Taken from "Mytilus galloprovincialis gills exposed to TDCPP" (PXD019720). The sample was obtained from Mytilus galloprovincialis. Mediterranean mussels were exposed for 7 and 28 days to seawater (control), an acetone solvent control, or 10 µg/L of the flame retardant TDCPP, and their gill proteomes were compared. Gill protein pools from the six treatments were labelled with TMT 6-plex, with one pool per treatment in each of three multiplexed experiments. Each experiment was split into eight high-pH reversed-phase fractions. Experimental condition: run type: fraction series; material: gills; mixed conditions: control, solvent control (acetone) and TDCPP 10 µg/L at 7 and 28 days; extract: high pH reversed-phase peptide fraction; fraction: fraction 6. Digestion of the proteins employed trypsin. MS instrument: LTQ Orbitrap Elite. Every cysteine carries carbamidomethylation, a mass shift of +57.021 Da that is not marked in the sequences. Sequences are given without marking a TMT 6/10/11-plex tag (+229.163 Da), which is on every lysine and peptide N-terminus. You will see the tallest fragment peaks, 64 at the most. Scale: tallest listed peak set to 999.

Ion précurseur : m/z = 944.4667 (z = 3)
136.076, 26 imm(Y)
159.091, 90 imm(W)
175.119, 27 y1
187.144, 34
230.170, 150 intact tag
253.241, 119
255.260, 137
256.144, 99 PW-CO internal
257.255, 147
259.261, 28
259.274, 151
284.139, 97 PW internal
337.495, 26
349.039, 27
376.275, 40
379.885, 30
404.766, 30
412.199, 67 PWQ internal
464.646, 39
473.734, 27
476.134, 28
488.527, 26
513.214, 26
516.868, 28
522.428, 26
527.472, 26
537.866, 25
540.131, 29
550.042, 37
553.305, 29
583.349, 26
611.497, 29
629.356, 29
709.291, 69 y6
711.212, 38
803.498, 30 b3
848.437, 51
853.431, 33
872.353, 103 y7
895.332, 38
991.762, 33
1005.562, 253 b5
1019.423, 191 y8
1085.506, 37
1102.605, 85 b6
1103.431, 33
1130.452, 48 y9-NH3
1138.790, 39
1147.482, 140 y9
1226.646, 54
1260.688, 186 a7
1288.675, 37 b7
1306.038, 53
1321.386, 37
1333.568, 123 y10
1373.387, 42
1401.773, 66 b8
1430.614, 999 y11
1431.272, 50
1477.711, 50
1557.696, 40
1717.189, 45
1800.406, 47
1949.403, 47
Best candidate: KTDSDPWIPWQFYSASCER
ID confidence: 99%
Runners-up: none in contention
Theoretical neutral mass: 2830.3790 Da | Matched intensity: 60% | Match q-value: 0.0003 | From protein: Laminin, gamma 1 (MGAL_10B079776, A0A8B6GPC6) | Residues: 186-204 | Neutral mass: 2830.378 Da